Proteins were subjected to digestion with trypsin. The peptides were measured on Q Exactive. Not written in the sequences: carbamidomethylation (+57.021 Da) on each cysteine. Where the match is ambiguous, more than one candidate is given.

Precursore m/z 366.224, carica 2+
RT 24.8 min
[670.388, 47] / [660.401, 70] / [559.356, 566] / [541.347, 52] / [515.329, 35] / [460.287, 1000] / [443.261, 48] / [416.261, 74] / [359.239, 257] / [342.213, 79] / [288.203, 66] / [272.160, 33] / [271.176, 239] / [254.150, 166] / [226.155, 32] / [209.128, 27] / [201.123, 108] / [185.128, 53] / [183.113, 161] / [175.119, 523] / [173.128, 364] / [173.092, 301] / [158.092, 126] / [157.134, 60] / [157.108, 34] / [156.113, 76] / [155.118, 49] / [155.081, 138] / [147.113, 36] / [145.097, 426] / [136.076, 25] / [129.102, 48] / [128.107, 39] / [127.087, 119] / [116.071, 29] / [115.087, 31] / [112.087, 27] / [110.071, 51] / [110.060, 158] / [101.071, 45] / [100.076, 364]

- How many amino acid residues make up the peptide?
  Residues: 7.

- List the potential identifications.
  ALSTALR
Match probability: 99%

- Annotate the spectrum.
  y1 (175.12), y2 (288.20), y3 (359.24), y4 (460.29), y6 (660.40), b2 (185.13), b3 (272.16), y1-18 (157.11), y1-17 (158.09), y2-17 (271.18), y3-17 (342.21), y4-17 (443.26), b3-18 (254.15), a2 (157.13), TA-28 internal (145.10), TA-18 internal (155.08), TA internal (173.09), LS-28 internal (173.13), LS-18 internal (183.11), LS internal (201.12), R-17 immonium (112.09)